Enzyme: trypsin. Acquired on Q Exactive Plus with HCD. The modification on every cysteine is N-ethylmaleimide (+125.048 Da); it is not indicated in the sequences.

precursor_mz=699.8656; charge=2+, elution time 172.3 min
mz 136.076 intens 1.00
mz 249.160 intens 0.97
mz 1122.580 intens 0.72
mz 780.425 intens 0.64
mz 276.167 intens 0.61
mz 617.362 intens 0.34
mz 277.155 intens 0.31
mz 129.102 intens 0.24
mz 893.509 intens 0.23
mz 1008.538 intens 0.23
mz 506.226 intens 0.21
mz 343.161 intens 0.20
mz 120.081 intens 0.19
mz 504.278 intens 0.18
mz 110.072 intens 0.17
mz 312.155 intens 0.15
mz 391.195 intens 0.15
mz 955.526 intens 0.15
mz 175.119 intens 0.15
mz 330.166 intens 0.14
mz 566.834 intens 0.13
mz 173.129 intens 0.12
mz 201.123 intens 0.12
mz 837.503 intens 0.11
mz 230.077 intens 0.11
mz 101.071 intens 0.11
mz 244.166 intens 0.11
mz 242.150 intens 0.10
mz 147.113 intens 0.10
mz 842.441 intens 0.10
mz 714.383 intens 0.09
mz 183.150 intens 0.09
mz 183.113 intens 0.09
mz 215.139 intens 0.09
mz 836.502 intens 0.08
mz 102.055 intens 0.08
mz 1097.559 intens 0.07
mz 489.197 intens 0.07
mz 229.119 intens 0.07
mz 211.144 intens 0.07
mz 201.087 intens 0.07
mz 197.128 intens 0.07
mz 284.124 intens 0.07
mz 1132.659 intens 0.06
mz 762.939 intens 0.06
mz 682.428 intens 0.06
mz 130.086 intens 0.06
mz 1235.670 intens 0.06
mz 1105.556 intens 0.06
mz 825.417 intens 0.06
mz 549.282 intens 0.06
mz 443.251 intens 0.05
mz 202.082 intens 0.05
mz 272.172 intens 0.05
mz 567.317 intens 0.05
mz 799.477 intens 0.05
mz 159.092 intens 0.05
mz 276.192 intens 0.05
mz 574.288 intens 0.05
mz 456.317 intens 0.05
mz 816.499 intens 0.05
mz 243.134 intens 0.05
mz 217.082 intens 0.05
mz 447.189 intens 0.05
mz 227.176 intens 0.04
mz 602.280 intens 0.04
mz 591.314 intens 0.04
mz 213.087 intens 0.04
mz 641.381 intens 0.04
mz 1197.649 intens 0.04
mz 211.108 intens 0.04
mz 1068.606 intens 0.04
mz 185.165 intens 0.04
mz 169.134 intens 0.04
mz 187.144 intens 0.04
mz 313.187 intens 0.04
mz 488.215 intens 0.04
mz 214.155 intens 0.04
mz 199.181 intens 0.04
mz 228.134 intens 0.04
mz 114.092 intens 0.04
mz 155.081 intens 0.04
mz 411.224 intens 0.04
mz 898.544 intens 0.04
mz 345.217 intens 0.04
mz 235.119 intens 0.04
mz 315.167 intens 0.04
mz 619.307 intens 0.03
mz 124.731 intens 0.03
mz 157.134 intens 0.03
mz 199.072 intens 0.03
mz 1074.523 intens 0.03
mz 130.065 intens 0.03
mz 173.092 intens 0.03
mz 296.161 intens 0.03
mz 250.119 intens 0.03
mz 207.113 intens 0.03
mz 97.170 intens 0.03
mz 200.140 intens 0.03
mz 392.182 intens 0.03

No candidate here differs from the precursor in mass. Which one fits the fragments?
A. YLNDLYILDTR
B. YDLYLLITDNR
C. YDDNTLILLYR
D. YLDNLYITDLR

The answer is A. The matched b and y ions number 13 for A, 4 for B, 2 for C and 11 for D.

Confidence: 99%
Peak assignments: [(136.076, "immonium Y"), (175.119, "y1"), (199.072, "int(DT-H2O)"), (199.181, "int(IL-CO)"), (200.140, "int(LN-CO)"), (201.123, "int(DL-CO)"), (202.082, "int(ND-CO)"), (217.082, "int(DT)"), (227.176, "int(IL)"), (228.134, "int(LN)"), (229.119, "int(DL)"), (230.077, "int(ND)"), (249.160, "a2"), (276.167, "y2"), (277.155, "b2"), (312.155, "int(LDT-H2O)"), (330.166, "int(LDT)"), (343.161, "int(LND)"), (391.195, "b3"), (392.182, "int(DLY)"), (443.251, "int(ILDT)"), (488.215, "b4-H2O"), (489.197, "b4-NH3"), (504.278, "y4"), (506.226, "b4"), (591.314, "a5"), (602.280, "b5-NH3"), (617.362, "y5"), (619.307, "b5"), (780.425, "y6"), (893.509, "y7"), (1008.538, "b8"), (1105.556, "b9-H2O"), (1122.580, "y9"), (1235.670, "y10")]